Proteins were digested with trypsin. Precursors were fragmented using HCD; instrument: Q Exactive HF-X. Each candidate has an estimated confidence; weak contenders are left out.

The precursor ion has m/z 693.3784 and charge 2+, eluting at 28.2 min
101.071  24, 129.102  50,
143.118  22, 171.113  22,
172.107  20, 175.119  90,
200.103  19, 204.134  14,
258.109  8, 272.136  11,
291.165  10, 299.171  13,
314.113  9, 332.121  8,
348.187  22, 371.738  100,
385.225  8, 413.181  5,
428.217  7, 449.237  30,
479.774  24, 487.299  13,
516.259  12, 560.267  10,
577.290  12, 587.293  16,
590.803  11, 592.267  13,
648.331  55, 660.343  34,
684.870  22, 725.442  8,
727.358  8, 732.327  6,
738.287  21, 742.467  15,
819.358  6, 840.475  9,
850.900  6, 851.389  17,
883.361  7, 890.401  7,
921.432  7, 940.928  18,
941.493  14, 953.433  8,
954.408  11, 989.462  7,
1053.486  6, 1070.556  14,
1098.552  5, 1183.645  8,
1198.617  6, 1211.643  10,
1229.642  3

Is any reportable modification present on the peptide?
None.

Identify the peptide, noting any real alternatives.
VAQETDVRAQIR
Chance of being right: 99%

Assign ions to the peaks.
imm. Q	101.07
a2	143.12
b2	171.11
int AQ-28	172.11
y1	175.12
int AQ	200.10
int QE	258.11
b3	299.17
y6^2	371.74
b4	428.22
y8^2	479.77
y4	487.30
p-17^2	684.87
y6-17	725.44
y6	742.47
y7-17	840.48
y9-17	1070.56
b10	1098.55
a11	1183.65
y10-17	1198.62
b11	1211.64

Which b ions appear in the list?
b2, b3, b4, b10 and b11.

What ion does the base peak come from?
The ion observed at m/z 371.738 is y6^2. It represents the last 6 residues (VRAQIR), charge 2+.

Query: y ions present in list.
y1, y4, y6 and y8.

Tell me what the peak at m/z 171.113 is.
m/z: 171.113 | Ion: b2 | Description: the first 2 residues (VA), charge 1+